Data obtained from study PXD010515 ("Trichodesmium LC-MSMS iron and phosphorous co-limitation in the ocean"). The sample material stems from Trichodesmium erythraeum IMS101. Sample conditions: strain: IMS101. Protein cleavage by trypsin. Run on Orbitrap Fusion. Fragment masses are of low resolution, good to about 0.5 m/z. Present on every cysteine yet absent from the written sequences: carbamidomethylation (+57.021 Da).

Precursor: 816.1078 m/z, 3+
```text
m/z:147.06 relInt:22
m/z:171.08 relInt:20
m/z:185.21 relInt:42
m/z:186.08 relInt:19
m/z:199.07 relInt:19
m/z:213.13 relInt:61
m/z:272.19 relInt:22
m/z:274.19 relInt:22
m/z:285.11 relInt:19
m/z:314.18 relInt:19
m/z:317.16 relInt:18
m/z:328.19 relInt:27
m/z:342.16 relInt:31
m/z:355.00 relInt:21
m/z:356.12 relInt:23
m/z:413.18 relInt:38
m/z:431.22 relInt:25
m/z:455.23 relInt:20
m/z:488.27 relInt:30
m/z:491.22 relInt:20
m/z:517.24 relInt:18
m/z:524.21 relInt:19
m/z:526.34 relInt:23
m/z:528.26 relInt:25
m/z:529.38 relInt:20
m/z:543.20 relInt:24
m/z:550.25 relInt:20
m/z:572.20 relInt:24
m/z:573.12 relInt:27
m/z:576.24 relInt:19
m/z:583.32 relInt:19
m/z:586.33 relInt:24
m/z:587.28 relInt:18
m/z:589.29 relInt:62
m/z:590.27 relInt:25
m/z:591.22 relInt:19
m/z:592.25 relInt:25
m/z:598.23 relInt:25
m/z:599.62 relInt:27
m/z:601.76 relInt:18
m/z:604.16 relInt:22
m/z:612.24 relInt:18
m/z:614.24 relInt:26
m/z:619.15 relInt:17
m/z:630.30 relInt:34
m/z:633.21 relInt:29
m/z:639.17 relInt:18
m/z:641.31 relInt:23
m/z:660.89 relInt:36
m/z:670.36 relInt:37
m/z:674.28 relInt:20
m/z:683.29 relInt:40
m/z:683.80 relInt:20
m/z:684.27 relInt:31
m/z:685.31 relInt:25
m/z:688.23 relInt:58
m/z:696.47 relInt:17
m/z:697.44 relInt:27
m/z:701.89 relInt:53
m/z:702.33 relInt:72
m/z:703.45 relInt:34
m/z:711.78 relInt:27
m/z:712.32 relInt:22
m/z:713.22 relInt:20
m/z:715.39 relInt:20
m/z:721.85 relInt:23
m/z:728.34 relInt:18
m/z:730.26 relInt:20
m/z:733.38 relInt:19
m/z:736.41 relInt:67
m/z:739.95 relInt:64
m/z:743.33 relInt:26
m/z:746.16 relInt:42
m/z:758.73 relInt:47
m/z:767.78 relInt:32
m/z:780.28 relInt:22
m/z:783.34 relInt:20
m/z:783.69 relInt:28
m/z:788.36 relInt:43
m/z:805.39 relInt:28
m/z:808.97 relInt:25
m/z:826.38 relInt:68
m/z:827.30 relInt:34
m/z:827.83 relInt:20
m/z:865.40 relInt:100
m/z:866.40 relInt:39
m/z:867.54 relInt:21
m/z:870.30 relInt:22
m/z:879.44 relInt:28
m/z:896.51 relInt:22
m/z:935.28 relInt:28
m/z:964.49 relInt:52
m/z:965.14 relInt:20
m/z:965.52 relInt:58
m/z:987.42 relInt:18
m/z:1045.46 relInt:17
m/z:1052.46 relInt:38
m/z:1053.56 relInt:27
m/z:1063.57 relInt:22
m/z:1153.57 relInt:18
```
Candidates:
1. LVEAGKIDPEETTVVYITGNGLK, probability 0.99
Mods: none | Chemical formula: C109H180N26O37 | Share of listed intensity explained: 32% | Backbone bonds with an ion: 16 of 22 | Protein match: Threonine synthase (Tery_4348, Q10WN4) | Taxon: Trichodesmium erythraeum | Measured neutral mass: 2445.302 Da
Marked peaks: {"y1": 147.06, "a2": 185.21, "b2": 213.13, "a3": 314.18, "y3": 317.16, "b3": 342.16, "b7++": 356.12, "b4": 413.18, "y4": 431.22, "y5": 488.27, "y6-NH3": 572.20, "y6": 589.29, "y6 isotope": 590.27, "b6": 598.23, "y7": 702.33, "y7 isotope": 703.45, "b8": 826.38, "b8 isotope": 827.30, "y8": 865.40, "y8 isotope": 866.40, "y9": 964.49, "b10": 1052.46, "b10 isotope": 1053.56, "y10": 1063.57}